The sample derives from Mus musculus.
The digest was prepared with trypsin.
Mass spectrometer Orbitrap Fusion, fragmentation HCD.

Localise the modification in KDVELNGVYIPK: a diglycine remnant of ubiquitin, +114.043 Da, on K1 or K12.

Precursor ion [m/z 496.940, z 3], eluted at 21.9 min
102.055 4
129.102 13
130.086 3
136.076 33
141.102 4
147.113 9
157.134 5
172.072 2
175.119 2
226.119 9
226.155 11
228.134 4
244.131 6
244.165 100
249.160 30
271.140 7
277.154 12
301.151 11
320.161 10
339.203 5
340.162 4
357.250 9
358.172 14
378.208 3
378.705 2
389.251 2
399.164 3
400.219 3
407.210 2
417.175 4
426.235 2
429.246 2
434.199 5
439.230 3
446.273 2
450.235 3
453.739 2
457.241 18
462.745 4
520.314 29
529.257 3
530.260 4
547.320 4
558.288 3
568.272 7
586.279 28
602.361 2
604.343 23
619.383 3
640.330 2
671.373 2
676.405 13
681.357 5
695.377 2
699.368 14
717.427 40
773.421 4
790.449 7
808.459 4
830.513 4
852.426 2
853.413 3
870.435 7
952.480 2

The evidence from y2 at 244.165, y4 at 520.314 and b4 at 586.279 fits K1 and not K12. K(+114.04)DVELNGVYIPK, with K1 as the site.

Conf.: 99%
What each peak is: y2 at 244.165, immonium Y at 136.076, internal-YI-CO at 249.160, y4 at 520.314, b4 at 586.279, b3 at 457.241, b2 at 358.172, b5 at 699.368, y1-H2O at 129.102, y6 at 676.405, internal-YI at 277.154, y2-H2O at 226.155, internal-GVY at 320.161, y3 at 357.250, y1 at 147.113, internal-NGV at 271.140, b7 at 870.435, y7 at 790.449, b4-H2O at 568.272, b5-H2O at 681.357, immonium E at 102.055, b2-H2O at 340.162, y7-NH3 at 773.421, internal-LN at 228.134, y5 at 619.383, b7-NH3 at 853.413, b3-H2O at 439.230, a4 at 558.288, y1-NH3 at 130.086, internal-NG at 172.072, b7-H2O at 852.426, a3 at 429.246, a5 at 671.373, y5-NH3 at 602.361, b6^2+ at 407.210, b8-NH3 at 952.480